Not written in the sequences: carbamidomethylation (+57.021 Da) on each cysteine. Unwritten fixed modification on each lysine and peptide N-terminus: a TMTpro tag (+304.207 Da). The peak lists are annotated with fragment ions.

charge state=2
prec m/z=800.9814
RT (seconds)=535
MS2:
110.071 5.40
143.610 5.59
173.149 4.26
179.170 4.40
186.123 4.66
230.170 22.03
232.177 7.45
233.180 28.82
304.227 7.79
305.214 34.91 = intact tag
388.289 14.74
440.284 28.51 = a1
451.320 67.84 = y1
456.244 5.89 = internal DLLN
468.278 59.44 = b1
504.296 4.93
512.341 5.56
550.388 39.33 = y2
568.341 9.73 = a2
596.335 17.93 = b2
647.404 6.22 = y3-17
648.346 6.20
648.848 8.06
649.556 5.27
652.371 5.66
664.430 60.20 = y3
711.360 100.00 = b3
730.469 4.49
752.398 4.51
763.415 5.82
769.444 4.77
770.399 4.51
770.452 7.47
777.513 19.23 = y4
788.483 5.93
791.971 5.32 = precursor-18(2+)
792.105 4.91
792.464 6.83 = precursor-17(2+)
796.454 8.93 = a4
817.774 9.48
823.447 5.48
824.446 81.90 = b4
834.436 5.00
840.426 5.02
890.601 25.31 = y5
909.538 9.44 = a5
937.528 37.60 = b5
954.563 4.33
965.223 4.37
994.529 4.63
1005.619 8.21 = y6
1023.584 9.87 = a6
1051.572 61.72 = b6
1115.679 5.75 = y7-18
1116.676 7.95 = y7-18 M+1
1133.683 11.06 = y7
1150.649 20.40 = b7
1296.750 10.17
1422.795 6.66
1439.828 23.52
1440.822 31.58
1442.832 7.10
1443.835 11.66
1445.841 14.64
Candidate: YQDLLNVK
Estimated probability: 99%
Monoisotopic mass: 1599.9481 Da; Intensity explained: 70%; Cleavage: one end was not made by the enzyme; Order taken from the database: none

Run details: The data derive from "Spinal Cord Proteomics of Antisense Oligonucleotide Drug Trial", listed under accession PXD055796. The biological source of the sample is Homo sapiens. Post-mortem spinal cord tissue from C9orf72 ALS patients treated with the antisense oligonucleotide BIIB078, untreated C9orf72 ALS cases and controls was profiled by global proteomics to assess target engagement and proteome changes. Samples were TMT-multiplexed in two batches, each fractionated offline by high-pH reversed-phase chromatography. Enzyme: trypsin. The instrument was Orbitrap Astral, and the fragmentation method was HCD.